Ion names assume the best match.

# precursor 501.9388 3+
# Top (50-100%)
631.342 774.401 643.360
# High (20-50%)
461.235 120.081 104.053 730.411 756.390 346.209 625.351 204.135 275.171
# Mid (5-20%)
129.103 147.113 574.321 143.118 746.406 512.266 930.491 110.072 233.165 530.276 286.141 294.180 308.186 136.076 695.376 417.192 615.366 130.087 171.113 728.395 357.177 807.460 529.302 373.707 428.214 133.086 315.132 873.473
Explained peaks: y1 +K = 147.113, y2 +G = 204.135, y3 +A = 275.171, y4 +A = 346.209, y5 +D = 461.235, y6 +L = 574.321, y7 +G = 631.342, y8 +V = 730.411, b3 +EMR = 417.192, b4 +I = 530.276, b5 +L = 643.360, b6 +M = 774.401, b7 +V = 873.473, b8 +G = 930.491, y1-H2O = 129.103, y1-NH3 = 130.087, b4-H2O = 512.266, b5-H2O = 625.351, b6-H2O = 756.390, a5 = 615.366, a6 = 746.406, int GL-CO = 143.118, int GL = 171.113, int GLD = 286.141, int DAAG = 315.132, int GLDA = 357.177, imm(M) = 104.053
Peptide candidates:
1) EMRILMVGLDAAGK 55%
2) Q[Deamidated]MRILMVGLDAAGK 35%

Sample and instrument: The sample was obtained from Homo sapiens. Sample details: method: Q Exactive, LC-MS/MS. The enzyme used for digestion was trypsin. MS/MS fragmentation: HCD.